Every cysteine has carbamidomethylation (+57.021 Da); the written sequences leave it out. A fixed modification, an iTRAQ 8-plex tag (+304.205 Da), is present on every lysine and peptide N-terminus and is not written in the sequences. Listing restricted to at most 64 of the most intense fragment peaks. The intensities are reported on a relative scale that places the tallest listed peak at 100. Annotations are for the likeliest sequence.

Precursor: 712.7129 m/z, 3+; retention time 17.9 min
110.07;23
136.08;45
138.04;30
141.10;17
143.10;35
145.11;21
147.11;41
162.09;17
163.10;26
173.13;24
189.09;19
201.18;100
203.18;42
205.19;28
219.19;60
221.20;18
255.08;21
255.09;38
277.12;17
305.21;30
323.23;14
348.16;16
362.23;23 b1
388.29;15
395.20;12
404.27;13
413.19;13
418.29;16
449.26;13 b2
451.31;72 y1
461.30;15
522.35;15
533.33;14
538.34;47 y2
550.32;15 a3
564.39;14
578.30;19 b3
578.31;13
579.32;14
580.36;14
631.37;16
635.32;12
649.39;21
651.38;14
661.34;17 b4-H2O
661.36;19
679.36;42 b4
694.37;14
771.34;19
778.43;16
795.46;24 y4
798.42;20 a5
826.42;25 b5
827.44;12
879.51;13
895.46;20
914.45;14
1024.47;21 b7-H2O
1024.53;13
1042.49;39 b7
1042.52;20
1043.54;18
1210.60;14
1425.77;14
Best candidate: GSETFSEVSLEQSK
Match confidence: 99%
PTMs: only the fixed ones; Molecular formula: C78[13C]14H150N22[15N]2O33; Precursor error: -1.8 ppm; Share of listed intensity explained: 25%; Backbone bonds with an ion: 9 of 13; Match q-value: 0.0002; Measured neutral mass: 2135.117 Da; Order not fixed by the main ion series: S6-E7, V8-L10, E11-Q12

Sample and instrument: Taxon: Arachis hypogaea. The sample: run type: fraction series; material: shell; extract: high-pH reversed-phase peptide fraction; itraq channels: mixed treatment conditions. enzyme=trypsin. The instrument used was TripleTOF 5600.